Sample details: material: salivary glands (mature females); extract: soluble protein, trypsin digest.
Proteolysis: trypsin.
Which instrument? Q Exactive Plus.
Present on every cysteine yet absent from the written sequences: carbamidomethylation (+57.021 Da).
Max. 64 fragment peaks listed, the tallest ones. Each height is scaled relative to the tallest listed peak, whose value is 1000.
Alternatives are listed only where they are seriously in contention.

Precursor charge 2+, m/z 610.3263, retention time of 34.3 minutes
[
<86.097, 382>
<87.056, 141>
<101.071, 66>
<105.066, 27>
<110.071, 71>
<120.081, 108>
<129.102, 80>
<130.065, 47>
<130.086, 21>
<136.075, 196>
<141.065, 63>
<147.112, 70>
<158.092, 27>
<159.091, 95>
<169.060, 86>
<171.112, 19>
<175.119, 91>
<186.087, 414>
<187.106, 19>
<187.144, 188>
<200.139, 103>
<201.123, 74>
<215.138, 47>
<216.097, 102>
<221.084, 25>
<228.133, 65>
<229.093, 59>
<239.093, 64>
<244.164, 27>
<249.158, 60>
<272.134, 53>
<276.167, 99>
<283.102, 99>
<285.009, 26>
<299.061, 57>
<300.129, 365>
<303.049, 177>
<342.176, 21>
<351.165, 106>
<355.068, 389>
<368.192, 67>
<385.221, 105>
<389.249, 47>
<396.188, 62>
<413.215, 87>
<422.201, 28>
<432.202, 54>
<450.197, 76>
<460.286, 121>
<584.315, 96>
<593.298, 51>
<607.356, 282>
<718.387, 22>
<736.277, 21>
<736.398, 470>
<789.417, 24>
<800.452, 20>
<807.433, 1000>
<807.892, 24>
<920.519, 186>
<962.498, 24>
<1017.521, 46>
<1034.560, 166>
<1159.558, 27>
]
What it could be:
1) ANNLAEFAITR [high, 99%]
Mods: none; Calculated monoisotopic mass: 1218.6357 Da; Precursor error: +1.9 ppm; Bond coverage: 9 of 10; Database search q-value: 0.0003; Measured neutral mass: 1218.638 Da; Order not fixed by the main ion series: A1-N2
Identified fragments: 86.097 is immonium L/I; 87.056 is immonium N; 120.081 is immonium F; 158.092 is a2; 169.060 is b2-NH3; 175.119 is y1; 186.087 is b2; 187.144 is int. IT-CO; 200.139 is int. NL-CO; 215.138 is int. IT; 228.133 is int. NL; 229.093 is int. NN; 272.134 is a3; 276.167 is y2; 283.102 is b3-NH3; 300.129 is b3; 342.176 is int. NNL; 385.221 is a4; 389.249 is y3; 396.188 is b4-NH3; 413.215 is b4; 460.286 is y4; 607.356 is y5; 718.387 is y6-H2O; 736.398 is y6; 789.417 is y7-H2O; 807.433 is y7; 920.519 is y8; 1034.560 is y9